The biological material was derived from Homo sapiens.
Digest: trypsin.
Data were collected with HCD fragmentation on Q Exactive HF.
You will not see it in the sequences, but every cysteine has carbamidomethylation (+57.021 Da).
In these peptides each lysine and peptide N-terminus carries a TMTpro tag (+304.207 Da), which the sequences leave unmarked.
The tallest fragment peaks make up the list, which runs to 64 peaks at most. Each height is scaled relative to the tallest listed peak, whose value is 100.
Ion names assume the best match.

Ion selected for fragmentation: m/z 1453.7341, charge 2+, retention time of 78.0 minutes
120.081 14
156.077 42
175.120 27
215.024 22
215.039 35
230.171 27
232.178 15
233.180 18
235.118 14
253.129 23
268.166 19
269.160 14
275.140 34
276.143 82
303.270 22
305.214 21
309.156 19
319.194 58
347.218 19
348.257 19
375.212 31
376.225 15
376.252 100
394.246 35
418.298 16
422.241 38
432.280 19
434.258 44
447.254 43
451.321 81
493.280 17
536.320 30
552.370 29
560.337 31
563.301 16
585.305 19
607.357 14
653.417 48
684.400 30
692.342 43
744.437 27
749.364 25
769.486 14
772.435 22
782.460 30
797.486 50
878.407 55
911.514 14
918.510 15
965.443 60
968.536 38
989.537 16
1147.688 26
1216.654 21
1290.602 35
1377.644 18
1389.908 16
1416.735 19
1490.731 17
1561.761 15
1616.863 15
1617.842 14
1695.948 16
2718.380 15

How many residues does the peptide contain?
Residue count: 20.

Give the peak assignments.
120.081: imm F; 305.214: whole tag; 434.258: b1; 451.321: y1; 552.370: y2; 563.301: b2; 653.417: y3; 692.342: b3; 749.364: b4; 782.460: y4; 878.407: b5; 965.443: b6; 968.536: y5; 1216.654: y7; 1290.602: b9; 1377.644: b10; 1416.735: y9; 1490.731: b11; 1561.761: b12; 1616.863: y11

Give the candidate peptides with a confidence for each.
EEEGESPLDSLAETFWETTK, near certain, 99%